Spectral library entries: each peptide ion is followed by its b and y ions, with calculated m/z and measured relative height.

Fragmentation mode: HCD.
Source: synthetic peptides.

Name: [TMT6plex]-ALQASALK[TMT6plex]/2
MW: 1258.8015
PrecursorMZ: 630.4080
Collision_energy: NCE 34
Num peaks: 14
301.207 999 b1
376.276 949 y1
414.291 829 b2
489.360 390 y2
542.350 809 b3
560.397 360 y3
613.387 480 b4
647.429 699 y4
700.419 330 b5
718.466 779 y5
771.456 390 b6
846.525 719 y6
884.540 420 b7
959.609 639 y7

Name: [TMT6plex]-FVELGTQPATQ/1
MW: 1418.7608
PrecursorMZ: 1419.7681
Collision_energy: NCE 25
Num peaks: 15
377.239 40 b1
416.214 120 y4
476.307 70 b2
544.273 30 y5
605.350 160 b3
702.342 10 y7
718.434 240 b4
775.455 100 b5
815.426 40 y8
876.503 230 b6
944.468 30 y9
1004.561 999 b7
1101.614 30 b8
1172.651 130 b9
1273.699 170 b10

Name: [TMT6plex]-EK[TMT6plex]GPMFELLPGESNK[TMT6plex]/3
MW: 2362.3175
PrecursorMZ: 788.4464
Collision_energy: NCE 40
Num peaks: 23
358.739 40 b2++
359.213 80 b1
376.276 519 y1
387.250 150 b3++
430.737 100 y6++
435.776 60 b4++
490.319 120 y2
501.296 440 b5++
574.831 390 b6++
577.351 270 y3
639.352 999 b7++
695.894 180 b8++
706.393 100 y4
716.471 70 b2
752.436 10 b9++
763.415 240 y5
773.492 50 b3
860.468 529 y6
994.532 20 b14++
1001.585 40 b5
1148.654 30 b6
1277.696 60 b7
1390.781 20 b8

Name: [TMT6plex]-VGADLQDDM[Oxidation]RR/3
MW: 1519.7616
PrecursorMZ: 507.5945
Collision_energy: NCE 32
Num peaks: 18
166.114 30 y2++
175.119 120 y1
239.631 330 y3++
297.145 210 y4++
329.239 60 b1
354.658 20 y5++
386.260 30 b2
418.688 10 y6++
457.297 90 b3
475.230 559 y7++
478.255 10 y3
572.324 999 b4
596.772 40 y10++
673.832 40 b10++
685.408 130 b5
813.467 20 b6
928.494 100 b7
1043.521 120 b8

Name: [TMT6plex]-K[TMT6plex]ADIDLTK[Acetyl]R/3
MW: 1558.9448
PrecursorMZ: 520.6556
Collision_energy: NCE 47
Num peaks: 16
175.119 490 y1
294.218 80 b1++
329.736 30 b2++
345.224 50 y2
387.250 589 b3++
443.792 50 b4++
446.272 50 y3
501.305 999 b5++
557.847 50 b6++
559.356 480 y4
674.383 110 y5
773.492 30 b3
787.467 230 y6
902.494 40 y7
973.531 80 y8
1001.603 80 b5

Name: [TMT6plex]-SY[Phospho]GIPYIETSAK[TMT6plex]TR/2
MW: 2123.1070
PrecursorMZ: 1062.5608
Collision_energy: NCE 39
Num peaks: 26
175.119 190 y1
276.167 60 y2
317.202 290 b1
560.232 150 b2
617.253 859 b3
633.424 80 y3
649.369 30 y9++
697.896 240 y10++
704.462 90 y4
730.337 999 b4
754.438 20 y11++
782.948 20 y12++
791.494 120 y5
827.390 30 b5
892.541 280 y6
924.981 40 b12++
975.505 30 b13++
990.453 100 b6
1021.584 180 y7
1103.538 50 b7
1134.668 110 y8
1232.580 40 b8
1297.731 40 y9
1394.784 629 y10
1507.868 20 y11
1564.890 40 y12